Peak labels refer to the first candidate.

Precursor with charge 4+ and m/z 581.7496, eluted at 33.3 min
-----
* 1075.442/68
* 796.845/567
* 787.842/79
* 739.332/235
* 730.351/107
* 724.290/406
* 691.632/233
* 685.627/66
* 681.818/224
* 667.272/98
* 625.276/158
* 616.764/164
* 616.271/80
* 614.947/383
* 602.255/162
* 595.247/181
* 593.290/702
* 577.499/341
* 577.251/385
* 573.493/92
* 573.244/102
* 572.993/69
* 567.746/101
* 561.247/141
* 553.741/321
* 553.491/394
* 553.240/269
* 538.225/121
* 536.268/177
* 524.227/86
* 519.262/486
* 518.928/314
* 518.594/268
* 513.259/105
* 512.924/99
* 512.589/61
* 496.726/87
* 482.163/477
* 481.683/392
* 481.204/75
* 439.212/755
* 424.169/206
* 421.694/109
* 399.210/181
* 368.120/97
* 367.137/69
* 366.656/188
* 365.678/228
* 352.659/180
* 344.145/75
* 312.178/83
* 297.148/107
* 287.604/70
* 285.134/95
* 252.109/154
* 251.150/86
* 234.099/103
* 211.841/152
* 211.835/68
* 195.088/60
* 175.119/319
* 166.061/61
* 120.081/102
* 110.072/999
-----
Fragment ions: y1 +R = 175.119, y2 +H = 312.178, y3 +S = 399.210, y4 +H = 536.268, y5 +G = 593.290, y5++ = 297.148, y6 +H = 730.351, y6++ = 365.678, y7++ +F = 439.212, y8++ +D = 496.726, y9++ +E = 561.247, y10++ +Q = 625.276, y11++ +L = 681.818, y12++ +D = 739.332, y13++ +D = 796.845, y14+++ +H = 577.251, y15+++ +L = 614.947, y17+++ +DD = 691.632, y18++++ +H = 553.240, b3 +GGH = 252.109, b4 +D = 367.137, b5 +D = 482.163, b6 +L = 595.247, b7++ +H = 366.656, b8++ +D = 424.169, b9++ +D = 481.683, b10 +L = 1075.442, b10++ = 538.225, b11++ +Q = 602.255, b13++ +ED = 724.290, y10-H2O++ = 616.271, y10-NH3++ = 616.764, y13-H2O++ = 787.842, b3-H2O = 234.099, precursor-NH3++++ = 577.499, internal GH = 195.088, internal LH = 251.150, internal FH = 285.134, internal DDL = 344.145, internal HDD = 368.120, internal HDDL = 481.204, imm. H = 110.072, imm. F = 120.081, y18++++ iso1 = 553.491, y18++++ iso2 = 553.741
Sequences that fit:
1. GGHDDLHDDLQEDFHGHSHR [very high]
Chemical formula: C96H134N34O35
Theoretical neutral mass: 2322.9751 Da
Precursor mass error: -2.5 ppm
Cleavages seen: 18 of 19
Order not fixed by the main ion series: none

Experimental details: Derived from Homo sapiens. Recorded for this sample: strain: U2OS; material: cells; extract: SUMO-modified peptides enriched; method: Q Exactive HF, unfractionated; fraction: unfractionated. Precursors were fragmented using HCD.